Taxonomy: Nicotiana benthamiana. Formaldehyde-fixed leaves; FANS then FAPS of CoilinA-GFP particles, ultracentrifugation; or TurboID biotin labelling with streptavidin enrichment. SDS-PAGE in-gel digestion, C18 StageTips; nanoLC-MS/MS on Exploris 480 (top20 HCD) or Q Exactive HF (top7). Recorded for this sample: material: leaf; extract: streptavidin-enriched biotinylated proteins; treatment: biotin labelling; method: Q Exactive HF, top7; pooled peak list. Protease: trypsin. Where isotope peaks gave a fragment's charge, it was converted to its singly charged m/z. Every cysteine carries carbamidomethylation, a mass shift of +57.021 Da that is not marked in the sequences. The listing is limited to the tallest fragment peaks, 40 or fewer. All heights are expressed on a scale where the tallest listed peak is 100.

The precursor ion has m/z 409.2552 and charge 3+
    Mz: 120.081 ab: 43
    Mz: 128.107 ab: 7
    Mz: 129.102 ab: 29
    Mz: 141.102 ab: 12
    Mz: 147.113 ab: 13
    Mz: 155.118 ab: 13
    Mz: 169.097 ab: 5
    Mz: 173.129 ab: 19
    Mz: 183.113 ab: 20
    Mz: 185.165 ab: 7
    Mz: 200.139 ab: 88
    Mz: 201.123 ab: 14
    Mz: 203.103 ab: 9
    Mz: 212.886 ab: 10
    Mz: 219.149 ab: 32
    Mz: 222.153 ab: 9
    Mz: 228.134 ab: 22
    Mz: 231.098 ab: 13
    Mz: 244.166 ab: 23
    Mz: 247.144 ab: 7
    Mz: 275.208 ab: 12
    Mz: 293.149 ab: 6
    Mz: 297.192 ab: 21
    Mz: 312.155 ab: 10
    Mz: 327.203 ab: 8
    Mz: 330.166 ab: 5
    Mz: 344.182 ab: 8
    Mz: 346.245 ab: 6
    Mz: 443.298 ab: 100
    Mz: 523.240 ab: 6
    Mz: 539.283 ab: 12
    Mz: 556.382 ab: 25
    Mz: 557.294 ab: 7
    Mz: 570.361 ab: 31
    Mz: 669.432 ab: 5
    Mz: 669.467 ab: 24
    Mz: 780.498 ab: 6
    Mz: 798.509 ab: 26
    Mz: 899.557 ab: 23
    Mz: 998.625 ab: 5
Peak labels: 147.113 (y1), 275.208 (y2), 346.245 (y3), 443.298 (y4), 222.153 (y4++), 556.382 (y5), 669.467 (y6), 798.509 (y7), 899.557 (y8), 998.625 (y9), 228.134 (b2), 327.203 (b3), 557.294 (b5), 129.102 (y1-H2O), 780.498 (y7-H2O), 539.283 (b5-H2O), 200.139 (a2), 141.102 (PA-CO internal), 169.097 (PA internal), 173.129 (VT-CO internal), 183.113 (VT-H2O internal), 201.123 (VT internal), 203.103 (TE-CO internal), 231.098 (TE internal), 297.192 (PAK internal), 312.155 (VTE-H2O internal), 330.166 (VTE internal), 344.182 (TEI internal)
Hits:
  NIVTEILPAKK - 0.99
Modifications: none
Chemical formula: C56H100N14O16
Intensity explained: 74%
Bonds covered: 9 of 10
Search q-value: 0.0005
Measured neutral mass: 1224.744 Da